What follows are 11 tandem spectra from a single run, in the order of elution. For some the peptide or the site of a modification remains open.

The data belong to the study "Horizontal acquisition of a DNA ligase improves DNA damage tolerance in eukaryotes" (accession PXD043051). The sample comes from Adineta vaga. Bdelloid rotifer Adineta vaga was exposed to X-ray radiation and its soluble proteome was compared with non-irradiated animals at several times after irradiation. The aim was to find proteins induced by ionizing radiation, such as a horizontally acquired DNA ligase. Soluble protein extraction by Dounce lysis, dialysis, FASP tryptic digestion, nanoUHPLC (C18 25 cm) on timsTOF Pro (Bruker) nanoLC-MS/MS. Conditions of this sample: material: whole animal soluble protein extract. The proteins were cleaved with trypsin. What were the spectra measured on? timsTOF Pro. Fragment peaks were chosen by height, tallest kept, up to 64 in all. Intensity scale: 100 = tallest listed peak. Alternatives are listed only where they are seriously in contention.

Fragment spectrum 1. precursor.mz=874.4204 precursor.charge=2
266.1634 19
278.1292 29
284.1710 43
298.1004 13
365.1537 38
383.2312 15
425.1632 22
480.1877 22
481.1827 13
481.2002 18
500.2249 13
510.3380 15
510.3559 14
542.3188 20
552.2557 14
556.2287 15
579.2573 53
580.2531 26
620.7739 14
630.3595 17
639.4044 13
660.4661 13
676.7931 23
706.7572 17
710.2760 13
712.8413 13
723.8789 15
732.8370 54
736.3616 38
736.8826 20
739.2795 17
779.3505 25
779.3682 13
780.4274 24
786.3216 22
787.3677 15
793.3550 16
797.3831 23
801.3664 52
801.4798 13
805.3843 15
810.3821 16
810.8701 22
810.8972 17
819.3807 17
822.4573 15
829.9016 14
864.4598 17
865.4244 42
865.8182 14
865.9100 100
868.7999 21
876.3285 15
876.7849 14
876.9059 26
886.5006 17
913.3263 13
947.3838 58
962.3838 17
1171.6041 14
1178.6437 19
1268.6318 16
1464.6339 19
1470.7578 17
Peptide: [Formyl]-HQADVC[Carbamidomethyl]HAYQILHK
Confidence: 80%
Fragment ions: 284.1710 is y2, 365.1537 is b3, 480.1877 is b4, 500.2249 is internal HAYQ, 510.3380 is y4, 579.2573 is b5, 732.8370 is b12^2, 739.2795 is b6, 801.3664 is b13^2, 865.4244 is precursor-H2O^2, 865.9100 is precursor-NH3^2, 876.3285 is b7, 947.3838 is b8, 1268.6318 is y10

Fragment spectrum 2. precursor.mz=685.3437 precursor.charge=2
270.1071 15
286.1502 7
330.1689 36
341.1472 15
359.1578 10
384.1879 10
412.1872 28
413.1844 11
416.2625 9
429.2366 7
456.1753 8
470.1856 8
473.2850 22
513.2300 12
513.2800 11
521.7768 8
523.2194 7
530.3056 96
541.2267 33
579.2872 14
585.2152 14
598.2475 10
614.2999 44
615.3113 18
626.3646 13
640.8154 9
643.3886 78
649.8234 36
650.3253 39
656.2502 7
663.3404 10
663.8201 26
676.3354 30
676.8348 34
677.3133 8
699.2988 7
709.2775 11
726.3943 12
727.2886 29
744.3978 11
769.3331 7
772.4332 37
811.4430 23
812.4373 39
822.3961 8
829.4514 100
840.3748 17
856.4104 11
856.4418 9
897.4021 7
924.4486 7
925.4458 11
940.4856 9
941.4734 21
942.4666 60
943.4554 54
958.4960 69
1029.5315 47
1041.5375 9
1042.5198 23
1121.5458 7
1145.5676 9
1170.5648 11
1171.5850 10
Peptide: AAT[Dehydrated]DAEGEIGGLQR
Confidence: 55%
Next best: AATD[Dehydrated]AEGEIGGLQR (confidence 30%)
Same sequence; the site is what is uncertain.
Fragment ions (first sequence): 270.1071 is internal AT[Dehydrated]D, 286.1502 is y2-NH3, 341.1472 is b4, 384.1879 is a5, 412.1872 is b5, 416.2625 is y3, 473.2850 is y4, 513.2300 is a6, 513.2800 is y5-NH3, 523.2194 is b6-H2O, 530.3056 is y5, 541.2267 is b6, 598.2475 is b7, 614.2999 is y12^2, 626.3646 is y6-NH3, 640.8154 is y13-H2O^2, 643.3886 is y6, 649.8234 is y13^2, 650.3253 is y13^2 M+1, 676.3354 is precursor-H2O^2, 676.8348 is precursor-NH3^2, 699.2988 is a8, 709.2775 is b8-H2O, 727.2886 is b8, 772.4332 is y7, 811.4430 is y8-H2O, 812.4373 is y8-NH3, 829.4514 is y8, 840.3748 is b9, 897.4021 is b10, 940.4856 is y9-H2O, 941.4734 is y9-NH3, 958.4960 is y9, 1029.5315 is y10

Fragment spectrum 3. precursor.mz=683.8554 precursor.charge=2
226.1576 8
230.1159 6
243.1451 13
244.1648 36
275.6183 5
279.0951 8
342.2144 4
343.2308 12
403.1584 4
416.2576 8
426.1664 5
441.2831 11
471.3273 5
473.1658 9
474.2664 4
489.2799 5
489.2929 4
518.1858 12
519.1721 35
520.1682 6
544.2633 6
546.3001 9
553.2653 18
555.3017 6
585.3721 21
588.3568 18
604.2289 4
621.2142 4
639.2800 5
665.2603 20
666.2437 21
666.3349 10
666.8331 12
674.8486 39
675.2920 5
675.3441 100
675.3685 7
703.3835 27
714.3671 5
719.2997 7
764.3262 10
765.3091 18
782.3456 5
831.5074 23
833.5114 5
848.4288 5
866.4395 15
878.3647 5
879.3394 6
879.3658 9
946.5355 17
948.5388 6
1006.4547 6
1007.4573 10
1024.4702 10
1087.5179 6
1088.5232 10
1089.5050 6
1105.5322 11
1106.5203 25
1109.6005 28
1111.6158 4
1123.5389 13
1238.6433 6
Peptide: QQ[Deamidated]YDFVNKVPK
Confidence: 99%
Precursor mass error: +2.5 ppm | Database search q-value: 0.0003 | Order not fixed by the main ion series: F5-V6, P10-K11
Fragment ions: 230.1159 is a2, 243.1451 is internal NK, 244.1648 is y2, 279.0951 is internal YD, 342.2144 is internal VNK, 343.2308 is y3, 403.1584 is b3-H2O, 416.2576 is y7^2, 426.1664 is internal YDF, 441.2831 is internal VNKV, 471.3273 is y4, 489.2799 is internal FVNK, 518.1858 is b4-H2O, 519.1721 is b4-NH3, 546.3001 is y9-H2O^2, 553.2653 is b9-H2O^2, 555.3017 is y9^2, 585.3721 is y5, 665.2603 is b5-H2O, 666.2437 is b5-NH3, 674.8486 is precursor-H2O^2, 675.3441 is precursor-NH3^2, 764.3262 is b6-H2O, 765.3091 is b6-NH3, 831.5074 is y7, 878.3647 is b7-H2O, 946.5355 is y8, 1006.4547 is b8-H2O, 1007.4573 is b8-NH3, 1024.4702 is b8, 1105.5322 is b9-H2O, 1106.5203 is b9-NH3, 1109.6005 is y9, 1123.5389 is b9, 1238.6433 is y10

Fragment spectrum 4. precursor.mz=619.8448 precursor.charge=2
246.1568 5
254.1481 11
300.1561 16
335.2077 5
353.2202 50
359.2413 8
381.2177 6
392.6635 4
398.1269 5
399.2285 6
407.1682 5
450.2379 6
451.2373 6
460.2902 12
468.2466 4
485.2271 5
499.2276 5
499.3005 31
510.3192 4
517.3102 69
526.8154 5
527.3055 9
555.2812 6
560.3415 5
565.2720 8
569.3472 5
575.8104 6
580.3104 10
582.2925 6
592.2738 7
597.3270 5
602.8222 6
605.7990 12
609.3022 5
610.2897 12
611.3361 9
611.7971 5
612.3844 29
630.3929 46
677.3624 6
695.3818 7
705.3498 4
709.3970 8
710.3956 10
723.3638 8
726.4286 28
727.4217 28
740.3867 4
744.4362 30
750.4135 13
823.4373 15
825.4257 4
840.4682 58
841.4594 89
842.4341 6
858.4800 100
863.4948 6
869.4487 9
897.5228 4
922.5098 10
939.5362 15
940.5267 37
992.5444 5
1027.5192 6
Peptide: unknown

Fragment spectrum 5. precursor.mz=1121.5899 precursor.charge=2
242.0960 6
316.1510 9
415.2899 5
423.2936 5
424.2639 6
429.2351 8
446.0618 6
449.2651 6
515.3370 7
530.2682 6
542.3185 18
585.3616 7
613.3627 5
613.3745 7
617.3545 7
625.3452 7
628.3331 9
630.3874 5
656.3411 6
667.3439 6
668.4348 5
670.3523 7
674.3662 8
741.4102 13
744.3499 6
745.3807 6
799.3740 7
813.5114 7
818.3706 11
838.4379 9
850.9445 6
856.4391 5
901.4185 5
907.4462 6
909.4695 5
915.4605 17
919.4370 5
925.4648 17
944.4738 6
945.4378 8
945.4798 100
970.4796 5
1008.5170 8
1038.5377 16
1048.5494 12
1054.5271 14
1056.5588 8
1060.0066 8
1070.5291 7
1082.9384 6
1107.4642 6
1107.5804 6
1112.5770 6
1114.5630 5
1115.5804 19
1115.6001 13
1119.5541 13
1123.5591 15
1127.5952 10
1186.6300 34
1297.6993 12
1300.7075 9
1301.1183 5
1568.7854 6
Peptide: LISVEAQDSLAGLP[Oxidation]SAGGHLYK
Confidence: 65%
Fragment ions: 316.1510 is internal SVE, 429.2351 is internal ISVE, 542.3185 is b5, 585.3616 is a6, 613.3627 is b6, 674.3662 is y6, 741.4102 is b7, 838.4379 is b8-H2O, 850.9445 is y17^2, 856.4391 is b8, 915.4605 is y18^2, 925.4648 is b9-H2O, 945.4798 is y9, 1008.5170 is y20^2, 1038.5377 is b10-H2O, 1048.5494 is b21^2, 1056.5588 is b10, 1112.5770 is precursor-H2O^2, 1115.5804 is y11, 1127.5952 is b11, 1186.6300 is y12, 1297.6993 is b13, 1568.7854 is b16

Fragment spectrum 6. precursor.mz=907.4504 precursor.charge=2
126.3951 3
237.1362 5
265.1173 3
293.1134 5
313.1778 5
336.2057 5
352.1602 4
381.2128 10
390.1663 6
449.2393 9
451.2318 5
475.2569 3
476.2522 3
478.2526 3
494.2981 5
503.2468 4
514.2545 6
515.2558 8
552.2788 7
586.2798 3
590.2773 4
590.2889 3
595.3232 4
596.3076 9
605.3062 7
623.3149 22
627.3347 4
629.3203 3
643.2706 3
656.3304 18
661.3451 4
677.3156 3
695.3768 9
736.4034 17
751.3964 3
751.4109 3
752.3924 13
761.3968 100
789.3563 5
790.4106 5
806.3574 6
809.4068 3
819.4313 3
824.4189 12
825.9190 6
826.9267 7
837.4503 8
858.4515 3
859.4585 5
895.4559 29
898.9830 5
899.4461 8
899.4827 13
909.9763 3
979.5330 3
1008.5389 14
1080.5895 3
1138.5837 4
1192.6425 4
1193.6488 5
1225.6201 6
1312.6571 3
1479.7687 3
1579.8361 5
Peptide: unidentified

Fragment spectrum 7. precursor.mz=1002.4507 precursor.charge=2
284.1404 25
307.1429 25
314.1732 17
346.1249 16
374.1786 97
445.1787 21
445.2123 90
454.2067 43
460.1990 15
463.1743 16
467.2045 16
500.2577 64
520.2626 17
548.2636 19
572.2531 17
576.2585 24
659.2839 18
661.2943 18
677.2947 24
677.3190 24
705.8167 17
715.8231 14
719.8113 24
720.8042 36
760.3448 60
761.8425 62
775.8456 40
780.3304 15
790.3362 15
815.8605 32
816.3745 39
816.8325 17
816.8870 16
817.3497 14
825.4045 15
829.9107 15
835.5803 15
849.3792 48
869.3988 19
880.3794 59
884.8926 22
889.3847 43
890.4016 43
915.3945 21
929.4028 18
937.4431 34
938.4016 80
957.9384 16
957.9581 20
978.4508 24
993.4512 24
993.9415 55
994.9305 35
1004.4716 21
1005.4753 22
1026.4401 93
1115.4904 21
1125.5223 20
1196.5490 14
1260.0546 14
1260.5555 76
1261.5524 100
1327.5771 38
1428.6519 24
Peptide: MLEAMTMAVHEGNIFC[Carbamidomethyl]K with a sodium ion in place of a proton (+21.982 Da); the site is not settled
Confidence: 90%
Fragment ions: 307.1429 is y2, 314.1732 is internal LEA, 374.1786 is b3, 445.1787 is internal VHE[Cation:Na]G, 445.2123 is b4, 454.2067 is y3, 576.2585 is b5, 659.2839 is b6-H2O, 677.2947 is b6, 705.8167 is y12-H2O^2, 775.8456 is b14^2, 780.3304 is y13^2, 790.3362 is b7-H2O, 815.8605 is y14^2, 849.3792 is b15^2, 880.3794 is y15^2, 889.3847 is y7, 929.4028 is b16^2, 978.4508 is b9, 993.4512 is precursor-H2O^2, 993.9415 is precursor-NH3^2, 1026.4401 is y8, 1115.4904 is b10, 1125.5223 is y9, 1196.5490 is y10, 1327.5771 is y11, 1428.6519 is y12

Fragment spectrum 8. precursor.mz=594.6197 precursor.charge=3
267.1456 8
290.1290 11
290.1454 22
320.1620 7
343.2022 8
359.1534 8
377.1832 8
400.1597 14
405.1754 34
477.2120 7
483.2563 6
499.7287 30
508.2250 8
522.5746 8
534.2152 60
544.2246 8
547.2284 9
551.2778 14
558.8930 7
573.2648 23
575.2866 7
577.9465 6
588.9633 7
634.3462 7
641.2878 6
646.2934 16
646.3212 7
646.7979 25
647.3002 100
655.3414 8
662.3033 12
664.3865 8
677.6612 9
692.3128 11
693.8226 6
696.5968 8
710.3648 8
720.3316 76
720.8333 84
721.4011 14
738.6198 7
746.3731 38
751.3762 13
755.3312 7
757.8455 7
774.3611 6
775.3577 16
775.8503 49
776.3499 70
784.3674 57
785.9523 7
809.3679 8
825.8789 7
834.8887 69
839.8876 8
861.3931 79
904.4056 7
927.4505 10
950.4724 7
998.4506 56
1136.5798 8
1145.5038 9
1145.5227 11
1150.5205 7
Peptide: unknown

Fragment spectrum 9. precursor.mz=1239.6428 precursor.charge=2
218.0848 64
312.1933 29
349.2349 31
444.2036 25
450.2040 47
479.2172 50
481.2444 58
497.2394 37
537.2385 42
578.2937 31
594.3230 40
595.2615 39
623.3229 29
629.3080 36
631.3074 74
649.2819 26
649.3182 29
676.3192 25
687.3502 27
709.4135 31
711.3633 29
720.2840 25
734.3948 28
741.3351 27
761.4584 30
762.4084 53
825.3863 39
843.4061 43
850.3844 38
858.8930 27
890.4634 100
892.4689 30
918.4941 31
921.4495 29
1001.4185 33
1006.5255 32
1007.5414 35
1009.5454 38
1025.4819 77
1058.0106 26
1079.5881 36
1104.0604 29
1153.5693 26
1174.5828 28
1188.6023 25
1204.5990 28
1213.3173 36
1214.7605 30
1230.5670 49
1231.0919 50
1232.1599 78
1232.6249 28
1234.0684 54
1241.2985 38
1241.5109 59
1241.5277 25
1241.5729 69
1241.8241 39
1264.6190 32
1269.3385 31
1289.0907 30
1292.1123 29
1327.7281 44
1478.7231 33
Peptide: no reliable match

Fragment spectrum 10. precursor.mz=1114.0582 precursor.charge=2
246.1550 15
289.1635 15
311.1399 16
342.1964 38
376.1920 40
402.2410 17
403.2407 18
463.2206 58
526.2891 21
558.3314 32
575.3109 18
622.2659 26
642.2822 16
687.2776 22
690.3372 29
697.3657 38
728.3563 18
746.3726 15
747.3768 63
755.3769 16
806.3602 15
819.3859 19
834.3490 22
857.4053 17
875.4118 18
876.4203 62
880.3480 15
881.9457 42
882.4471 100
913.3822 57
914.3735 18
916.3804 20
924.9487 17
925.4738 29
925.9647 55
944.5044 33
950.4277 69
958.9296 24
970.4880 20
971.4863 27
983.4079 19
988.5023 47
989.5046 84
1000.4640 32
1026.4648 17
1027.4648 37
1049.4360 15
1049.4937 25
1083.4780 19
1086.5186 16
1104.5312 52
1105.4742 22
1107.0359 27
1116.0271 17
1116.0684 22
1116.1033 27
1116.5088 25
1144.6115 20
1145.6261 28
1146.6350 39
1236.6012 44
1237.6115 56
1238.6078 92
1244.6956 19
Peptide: FVESPSVELP[Oxidation]VLYQDMSNR picked at isotope +1
Confidence: 30%
Fragment ions: 289.1635 is y2, 376.1920 is b3, 463.2206 is b4, 526.2891 is internal PSVEL, 622.2659 is y5, 728.3563 is b7-H2O, 746.3726 is b7, 747.3768 is b7 M+1, 857.4053 is b8-H2O, 875.4118 is b8, 876.4203 is b8 M+1, 882.4471 is y15^2, 913.3822 is y7, 925.9647 is y16^2, 970.4880 is b9-H2O, 971.4863 is b9-H2O M+1, 988.5023 is b9, 989.5046 is b9 M+1, 1026.4648 is y8, 1027.4648 is y8 M+1, 1104.5312 is precursor-H2O^2, 1238.6078 is y10

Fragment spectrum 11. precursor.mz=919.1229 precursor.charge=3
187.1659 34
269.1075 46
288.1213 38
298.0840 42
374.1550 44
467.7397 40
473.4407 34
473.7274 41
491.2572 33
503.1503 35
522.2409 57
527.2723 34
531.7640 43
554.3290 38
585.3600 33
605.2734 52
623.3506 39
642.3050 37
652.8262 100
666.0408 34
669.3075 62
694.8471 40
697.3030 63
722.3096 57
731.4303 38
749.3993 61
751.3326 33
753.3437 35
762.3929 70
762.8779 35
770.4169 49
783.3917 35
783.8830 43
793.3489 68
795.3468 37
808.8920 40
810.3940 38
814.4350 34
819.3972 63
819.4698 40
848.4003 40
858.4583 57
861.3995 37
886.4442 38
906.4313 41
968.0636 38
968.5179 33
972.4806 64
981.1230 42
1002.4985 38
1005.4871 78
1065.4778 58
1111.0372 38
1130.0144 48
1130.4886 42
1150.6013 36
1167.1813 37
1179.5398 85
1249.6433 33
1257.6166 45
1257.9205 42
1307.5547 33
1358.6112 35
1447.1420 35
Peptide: YPTMVDLIELEFDAIVLAC[Propionamide]NC[Carbamidomethyl]VR
Confidence: 35%
Fragment ions: 652.8262 is y11^2, 722.3096 is y5, 793.3489 is y6, 906.4313 is y7, 1005.4871 is y8